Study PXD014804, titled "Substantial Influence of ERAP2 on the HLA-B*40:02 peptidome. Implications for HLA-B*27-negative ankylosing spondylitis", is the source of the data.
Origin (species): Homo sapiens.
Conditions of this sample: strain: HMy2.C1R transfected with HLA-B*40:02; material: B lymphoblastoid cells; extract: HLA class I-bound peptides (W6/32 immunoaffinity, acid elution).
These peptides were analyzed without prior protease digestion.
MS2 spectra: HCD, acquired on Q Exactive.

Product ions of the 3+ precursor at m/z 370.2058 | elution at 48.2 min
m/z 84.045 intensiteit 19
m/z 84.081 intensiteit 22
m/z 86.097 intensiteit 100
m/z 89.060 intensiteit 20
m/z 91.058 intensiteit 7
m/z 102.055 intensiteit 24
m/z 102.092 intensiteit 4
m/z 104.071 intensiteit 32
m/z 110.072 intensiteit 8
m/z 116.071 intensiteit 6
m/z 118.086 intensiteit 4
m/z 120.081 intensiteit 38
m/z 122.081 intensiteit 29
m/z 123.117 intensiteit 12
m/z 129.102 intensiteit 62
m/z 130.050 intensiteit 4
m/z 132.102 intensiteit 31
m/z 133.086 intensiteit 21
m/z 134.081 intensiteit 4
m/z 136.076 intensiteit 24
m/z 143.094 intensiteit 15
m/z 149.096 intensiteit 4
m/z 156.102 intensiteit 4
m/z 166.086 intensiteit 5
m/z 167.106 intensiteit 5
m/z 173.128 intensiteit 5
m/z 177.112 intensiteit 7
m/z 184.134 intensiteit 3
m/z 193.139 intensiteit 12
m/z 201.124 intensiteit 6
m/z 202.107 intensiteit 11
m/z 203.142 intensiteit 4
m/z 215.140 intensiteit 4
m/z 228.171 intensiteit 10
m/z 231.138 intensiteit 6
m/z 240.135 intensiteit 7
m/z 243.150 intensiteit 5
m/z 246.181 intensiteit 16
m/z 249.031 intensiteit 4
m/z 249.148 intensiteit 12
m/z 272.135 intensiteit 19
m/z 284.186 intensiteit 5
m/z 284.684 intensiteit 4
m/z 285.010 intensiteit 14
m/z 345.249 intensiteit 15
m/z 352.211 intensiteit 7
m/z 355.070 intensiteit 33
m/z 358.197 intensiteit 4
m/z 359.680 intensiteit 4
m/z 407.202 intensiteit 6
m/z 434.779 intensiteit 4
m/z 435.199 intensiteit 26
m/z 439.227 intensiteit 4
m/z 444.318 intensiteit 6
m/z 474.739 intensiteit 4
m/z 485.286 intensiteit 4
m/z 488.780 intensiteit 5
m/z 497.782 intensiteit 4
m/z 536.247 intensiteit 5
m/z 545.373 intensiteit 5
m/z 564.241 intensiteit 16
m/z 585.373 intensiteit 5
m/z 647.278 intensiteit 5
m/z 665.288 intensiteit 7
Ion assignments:
m/z 118.086: y1 +V
m/z 246.181: y2 +K
m/z 345.249: y3 +V
m/z 173.128: y3++
m/z 444.318: y4 +V
m/z 272.135: b2 +RD
m/z 435.199: b3 +Y
m/z 564.241: b4 +E
m/z 665.288: b5 +T
m/z 228.171: y2-H2O
m/z 647.278: b5-H2O
m/z 407.202: a3
m/z 536.247: a4
m/z 84.045: imm E-H2O
m/z 84.081: imm K-NH3
m/z 102.055: imm E
m/z 136.076: imm Y
Possible peptides:
#1 RDYETVVKV (99%)
Chemical formula: C49H81N13O16
Error: +2.8 ppm
Matched intensity: 28%
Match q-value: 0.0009
Observed mass: 1107.596 Da